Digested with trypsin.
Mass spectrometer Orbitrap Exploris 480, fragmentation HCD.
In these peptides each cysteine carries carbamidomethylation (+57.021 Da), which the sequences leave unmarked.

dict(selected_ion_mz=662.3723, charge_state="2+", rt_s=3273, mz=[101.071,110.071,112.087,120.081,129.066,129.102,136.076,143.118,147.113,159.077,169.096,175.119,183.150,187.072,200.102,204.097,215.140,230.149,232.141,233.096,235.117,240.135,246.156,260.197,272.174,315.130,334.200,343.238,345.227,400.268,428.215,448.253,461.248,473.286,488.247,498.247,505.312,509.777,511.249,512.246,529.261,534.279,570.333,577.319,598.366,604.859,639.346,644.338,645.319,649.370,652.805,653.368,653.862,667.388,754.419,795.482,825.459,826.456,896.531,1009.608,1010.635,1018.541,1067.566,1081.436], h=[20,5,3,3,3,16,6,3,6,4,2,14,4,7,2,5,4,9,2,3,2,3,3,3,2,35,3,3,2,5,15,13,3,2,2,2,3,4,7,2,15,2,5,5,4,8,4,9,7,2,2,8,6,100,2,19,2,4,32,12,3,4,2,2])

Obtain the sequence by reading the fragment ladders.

The precursor sits at m/z 662.3723 with charge 2+, so the neutral mass is 1322.730 Da.

y-ion series, C-terminus onward, starting at 19.018 (water plus a proton):
y1 175.119: +156.101 = R
y2 232.141: +57.022 = G
y3 345.227: +113.086 = L/I
y 473.286: +128.059 = a mass that would fit Q, or A + G
y 570.333: +97.047 = P
y 667.388: +97.055 = P
y 795.482: +128.094 = K
y 896.531: +101.049 = T
y 1009.608: +113.077 = L/I
MH+ - last y ion: 314.13 = a mass that would fit Q + W

The b series is read from the N-terminus and starts from a proton (1.007):
b 187.072: +186.065 = a mass that would fit W, or A + D, or E + G
b 315.130: +128.058 = Q
b 428.215: +113.085 = L/I
b 529.261: +101.046 = T
b 754.419: +225.158 = a mass that would fit K + P

So far the sequence reads <186.065>QLTKPP<128.059>LGR, with masses in place of the unread parts. Mass does not tell L from I, so L stands for either.

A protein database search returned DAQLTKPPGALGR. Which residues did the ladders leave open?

186.065 Da is DA, whose residues add up to 186.064.
128.059 Da is GA, whose residues add up to 128.059.
Its calculated mass is 1322.731 Da, and the precursor gives 1322.730.

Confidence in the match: 99%
Peak annotations:
101.07,imm(Q)
112.09,imm(R-NH3)
129.07,internal-GA
159.08,a2
175.12,y1
187.07,b2
200.10,internal-AQ
215.14,internal-LT
230.15,internal-TK
232.14,y2
315.13,b3
334.20,y7 2+
345.23,y3
428.22,b4
473.29,y5
505.31,y10 2+
511.25,b5-H2O
529.26,b5
570.33,y6
604.86,y12 2+
639.35,b6-H2O
653.37,precursor-H2O 2+
653.86,precursor-NH3 2+
667.39,y7
754.42,b7
795.48,y8
896.53,y9
1009.61,y10